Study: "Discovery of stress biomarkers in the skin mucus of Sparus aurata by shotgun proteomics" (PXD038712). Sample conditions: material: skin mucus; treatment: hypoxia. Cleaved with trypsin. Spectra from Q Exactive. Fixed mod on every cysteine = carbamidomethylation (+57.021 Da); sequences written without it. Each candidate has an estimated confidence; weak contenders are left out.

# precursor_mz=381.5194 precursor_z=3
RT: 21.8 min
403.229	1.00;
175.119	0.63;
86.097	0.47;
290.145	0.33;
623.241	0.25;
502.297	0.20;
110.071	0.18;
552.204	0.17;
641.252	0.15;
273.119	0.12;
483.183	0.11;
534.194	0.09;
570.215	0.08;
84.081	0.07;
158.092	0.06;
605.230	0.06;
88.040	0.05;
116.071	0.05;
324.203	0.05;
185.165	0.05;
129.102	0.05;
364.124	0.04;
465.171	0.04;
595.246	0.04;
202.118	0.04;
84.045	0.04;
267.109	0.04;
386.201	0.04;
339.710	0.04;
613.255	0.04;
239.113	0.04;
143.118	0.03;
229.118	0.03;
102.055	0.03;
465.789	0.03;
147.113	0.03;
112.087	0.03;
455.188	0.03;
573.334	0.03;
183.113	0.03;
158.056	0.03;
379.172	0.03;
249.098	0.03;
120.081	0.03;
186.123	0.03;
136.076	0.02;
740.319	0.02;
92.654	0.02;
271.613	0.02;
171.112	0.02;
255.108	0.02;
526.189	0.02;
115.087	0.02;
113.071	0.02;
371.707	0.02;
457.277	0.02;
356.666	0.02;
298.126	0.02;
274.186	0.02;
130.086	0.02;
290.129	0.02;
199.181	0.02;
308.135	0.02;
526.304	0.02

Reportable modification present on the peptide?
No modification to report.

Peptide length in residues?
The peptide has 10 residues.

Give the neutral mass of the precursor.
1141.536 Da, where the mass equals 3 times (m/z − 1.00728).

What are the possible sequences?
DEHTSAVLDR
Probability: 99%

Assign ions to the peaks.
175.119: y1, 290.145: y2, 403.229: y3, 202.118: y3 2+, 502.297: y4, 573.334: y5, 483.183: b4, 570.215: b5, 641.252: b6, 740.319: b7, 158.092: y1-NH3, 273.119: y2-NH3, 386.201: y3-NH3, 364.124: b3-H2O, 465.171: b4-H2O, 552.204: b5-H2O, 623.241: b6-H2O, 88.040: a1, 455.188: a4, 613.255: a6, 143.118: int(AV-CO), 171.112: int(AV), 229.118: int(LD), 239.113: int(HT), 249.098: int(EH-H2O), 267.109: int(EH), 84.045: E-H2O immonium, 86.097: L/I immonium, 102.055: E immonium, 110.071: H immonium, 112.087: R-NH3 immonium

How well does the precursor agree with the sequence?
The calculated m/z equals 381.5194; accordingly, the error equals 0.0 ppm.

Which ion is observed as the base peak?
The peak at m/z 403.229 is assigned to y3, which represents the last 3 residues (LDR), charge 1+.

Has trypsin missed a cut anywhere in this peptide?
It has none.

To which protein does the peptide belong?
Hemopexin (hpxa, A0A671W147), residues 20 to 29 (not unique: other genes encoding it, 1).